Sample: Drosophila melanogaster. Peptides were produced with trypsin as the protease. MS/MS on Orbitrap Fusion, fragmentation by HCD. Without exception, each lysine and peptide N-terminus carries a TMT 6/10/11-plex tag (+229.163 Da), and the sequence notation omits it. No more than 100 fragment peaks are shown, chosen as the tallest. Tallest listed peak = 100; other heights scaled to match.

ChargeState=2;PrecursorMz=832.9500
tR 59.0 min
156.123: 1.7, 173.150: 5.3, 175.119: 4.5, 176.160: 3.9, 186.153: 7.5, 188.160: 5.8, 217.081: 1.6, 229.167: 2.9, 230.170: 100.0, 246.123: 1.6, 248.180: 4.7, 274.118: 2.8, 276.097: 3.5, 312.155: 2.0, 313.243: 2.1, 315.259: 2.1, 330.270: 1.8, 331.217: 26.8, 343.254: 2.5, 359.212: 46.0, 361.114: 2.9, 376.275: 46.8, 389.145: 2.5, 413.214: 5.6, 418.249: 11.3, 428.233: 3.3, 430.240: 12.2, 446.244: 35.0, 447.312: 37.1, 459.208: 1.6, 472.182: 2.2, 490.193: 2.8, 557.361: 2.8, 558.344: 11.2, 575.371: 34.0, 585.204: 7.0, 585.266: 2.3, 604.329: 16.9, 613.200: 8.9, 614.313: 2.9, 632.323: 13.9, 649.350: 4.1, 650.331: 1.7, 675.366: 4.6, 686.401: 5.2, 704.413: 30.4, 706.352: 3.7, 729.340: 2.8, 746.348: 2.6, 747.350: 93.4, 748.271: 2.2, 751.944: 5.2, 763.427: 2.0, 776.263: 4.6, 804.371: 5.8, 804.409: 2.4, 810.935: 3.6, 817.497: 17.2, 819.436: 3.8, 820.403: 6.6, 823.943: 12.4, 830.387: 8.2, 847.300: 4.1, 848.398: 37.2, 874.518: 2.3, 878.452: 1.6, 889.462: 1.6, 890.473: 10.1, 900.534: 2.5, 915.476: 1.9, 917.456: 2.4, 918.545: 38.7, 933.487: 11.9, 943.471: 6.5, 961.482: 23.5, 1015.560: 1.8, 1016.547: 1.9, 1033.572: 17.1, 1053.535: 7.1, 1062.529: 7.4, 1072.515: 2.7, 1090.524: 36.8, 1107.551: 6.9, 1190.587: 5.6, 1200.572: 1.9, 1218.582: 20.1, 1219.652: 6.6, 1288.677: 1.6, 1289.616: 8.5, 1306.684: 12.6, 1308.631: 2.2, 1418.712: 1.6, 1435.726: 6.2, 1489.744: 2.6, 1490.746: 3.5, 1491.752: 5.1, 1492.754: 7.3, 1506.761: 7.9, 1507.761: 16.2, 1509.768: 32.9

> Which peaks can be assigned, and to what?
376.275,y1
447.312,y2
575.371,y3
704.413,y4
817.497,y5
918.545,y6
1033.572,y7
1219.652,y8
1306.684,y9
359.212,b1
446.244,b2
632.323,b3
747.350,b4
848.398,b5
961.482,b6
1090.524,b7
1218.582,b8
1289.616,b9
557.361,y3-18
558.344,y3-17
686.401,y4-18
900.534,y6-18
1015.560,y7-18
1016.547,y7-17
1288.677,y9-18
428.233,b2-18
614.313,b3-18
729.340,b4-18
830.387,b5-18
943.471,b6-18
1072.515,b7-18
1200.572,b8-18
331.217,a1
418.249,a2
604.329,a3
820.403,a5
933.487,a6
1062.529,a7
1190.587,a8
823.943,precursor-18^2
217.081,int. DT
246.123,int. SW-28
274.118,int. SW
389.145,int. SWD
459.208,int. DTLE
490.193,int. SWDT
230.170,cleaved tag

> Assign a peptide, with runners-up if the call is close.
ESWDTLEQAK
Probability correct: 99%
Competing matches: none close

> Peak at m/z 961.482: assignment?
The ion b6 gives the peak at m/z 961.482; it corresponds to the first 6 residues (ESWDTL), charge 1+.

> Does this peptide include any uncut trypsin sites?
Missed cleavages: none.

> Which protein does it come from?
Fatty acyl-CoA reductase (Sgp, Q9VLJ7), residues 460 to 469.